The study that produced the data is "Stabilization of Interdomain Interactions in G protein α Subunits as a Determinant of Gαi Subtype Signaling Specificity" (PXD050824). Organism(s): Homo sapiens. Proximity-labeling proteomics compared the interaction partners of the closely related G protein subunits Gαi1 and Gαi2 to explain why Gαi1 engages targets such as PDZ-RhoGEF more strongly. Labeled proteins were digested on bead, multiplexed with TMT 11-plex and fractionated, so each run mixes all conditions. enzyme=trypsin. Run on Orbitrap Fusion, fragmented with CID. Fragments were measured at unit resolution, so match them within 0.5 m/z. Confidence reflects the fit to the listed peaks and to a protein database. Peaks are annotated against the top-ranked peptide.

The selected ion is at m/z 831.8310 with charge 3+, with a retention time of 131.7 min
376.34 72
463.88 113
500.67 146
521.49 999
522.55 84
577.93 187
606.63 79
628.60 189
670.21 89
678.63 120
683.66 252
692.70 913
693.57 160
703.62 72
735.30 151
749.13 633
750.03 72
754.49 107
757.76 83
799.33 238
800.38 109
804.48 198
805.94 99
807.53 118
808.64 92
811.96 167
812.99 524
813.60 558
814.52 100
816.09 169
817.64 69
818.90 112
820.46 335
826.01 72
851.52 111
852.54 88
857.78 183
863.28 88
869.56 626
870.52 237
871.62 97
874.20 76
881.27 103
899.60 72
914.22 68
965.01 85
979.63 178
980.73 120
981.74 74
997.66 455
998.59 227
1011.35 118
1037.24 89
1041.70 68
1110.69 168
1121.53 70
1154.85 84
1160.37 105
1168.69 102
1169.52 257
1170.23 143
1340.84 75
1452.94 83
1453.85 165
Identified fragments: [(463.88, "b4++"), (521.49, "b5++"), (577.93, "b6++"), (628.60, "b7++ or y5"), (692.70, "b8++"), (749.13, "b9++"), (812.99, "b10++"), (826.01, "p-H2O+++"), (851.52, "y7-H2O"), (869.56, "y7"), (870.52, "y7 iso1"), (997.66, "y8 or b13++"), (1041.70, "b5"), (1110.69, "y9"), (1154.85, "b6"), (1160.37, "b16++"), (1452.94, "y12")]
Sequence: (tmt)-LK(tmt)PEDITQIQP(ox)QQLVLR (toss-up)
Observed mass: 2492.471 Da